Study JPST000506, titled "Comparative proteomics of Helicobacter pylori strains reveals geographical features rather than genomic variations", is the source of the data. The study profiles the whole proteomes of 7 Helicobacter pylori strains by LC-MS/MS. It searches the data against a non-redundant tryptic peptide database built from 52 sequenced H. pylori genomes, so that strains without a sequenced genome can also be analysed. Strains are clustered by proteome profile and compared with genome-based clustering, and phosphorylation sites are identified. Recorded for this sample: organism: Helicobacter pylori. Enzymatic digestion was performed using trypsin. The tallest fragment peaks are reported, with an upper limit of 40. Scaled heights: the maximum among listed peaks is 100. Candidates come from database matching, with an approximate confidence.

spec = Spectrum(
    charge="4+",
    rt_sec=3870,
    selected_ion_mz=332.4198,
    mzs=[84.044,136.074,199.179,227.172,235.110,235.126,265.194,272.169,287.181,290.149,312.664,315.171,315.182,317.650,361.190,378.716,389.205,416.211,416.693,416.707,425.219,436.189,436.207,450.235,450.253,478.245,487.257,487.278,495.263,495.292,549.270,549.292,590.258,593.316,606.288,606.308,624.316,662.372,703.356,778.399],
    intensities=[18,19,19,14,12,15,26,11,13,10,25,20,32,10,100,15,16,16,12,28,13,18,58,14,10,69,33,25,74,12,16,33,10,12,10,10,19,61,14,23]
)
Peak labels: y2 (272.169), y4 (487.257), y5 (624.316), y5 2+ (312.664), y6 2+ (361.190), y7 2+ (425.219), b2 (315.182), b3 (478.245), b4 (606.308), b5 (703.356), y4-H2O 2+ (235.126), y7-H2O 2+ (416.211), y7-NH3 2+ (416.707), a2 (287.181), a3 (450.253), immonium Q-NH3 (84.044), immonium Y (136.074)
Best hit: (+57.02)-RTYQPHNTPR
Assignment confidence: low, 55%
Also possible: something unlisted, low, 45%